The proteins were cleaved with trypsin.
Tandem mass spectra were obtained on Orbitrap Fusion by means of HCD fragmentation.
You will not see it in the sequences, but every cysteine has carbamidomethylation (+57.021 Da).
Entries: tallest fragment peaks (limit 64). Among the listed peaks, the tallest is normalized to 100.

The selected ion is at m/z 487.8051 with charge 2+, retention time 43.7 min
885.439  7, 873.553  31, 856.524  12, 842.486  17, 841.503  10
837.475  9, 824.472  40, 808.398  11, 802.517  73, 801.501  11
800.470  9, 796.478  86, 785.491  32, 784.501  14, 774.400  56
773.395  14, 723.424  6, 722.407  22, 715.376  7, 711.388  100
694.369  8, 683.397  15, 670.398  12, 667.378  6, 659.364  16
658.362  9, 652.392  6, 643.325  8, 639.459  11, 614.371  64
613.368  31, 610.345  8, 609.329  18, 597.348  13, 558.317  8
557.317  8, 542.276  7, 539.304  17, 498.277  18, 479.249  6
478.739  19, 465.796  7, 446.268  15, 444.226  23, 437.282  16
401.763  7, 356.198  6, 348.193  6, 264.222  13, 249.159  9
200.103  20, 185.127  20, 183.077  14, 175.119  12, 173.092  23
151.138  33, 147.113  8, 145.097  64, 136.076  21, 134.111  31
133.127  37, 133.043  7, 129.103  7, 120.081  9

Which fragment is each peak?
* 151.138 = y1
* 264.222 = y2
* 639.459 = y5
* 802.517 = y6
* 401.763 = y6²⁺
* 873.553 = y7
* 437.282 = y7²⁺
* 173.092 = b2
* 498.277 = b4
* 597.348 = b5
* 711.388 = b6
* 356.198 = b6²⁺
* 824.472 = b7
* 133.127 = y1-H2O
* 134.111 = y1-NH3
* 785.491 = y6-NH3
* 856.524 = y7-NH3
* 694.369 = b6-NH3
* 145.097 = a2
* 683.397 = a6
* 796.478 = a7
* 539.304 = internal YR(+6.02)VN
* 136.076 = immonium Y

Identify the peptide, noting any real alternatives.
- TAYR(+6.02)VNLK(+4.03) (0.99)

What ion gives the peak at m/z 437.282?
That's y7²⁺ at m/z 437.282, in other words the last 7 residues (AYRVNLK), charge 2+.

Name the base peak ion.
At m/z 711.388 the ion is b6, which denotes the first 6 residues (TAYRVN), charge 1+.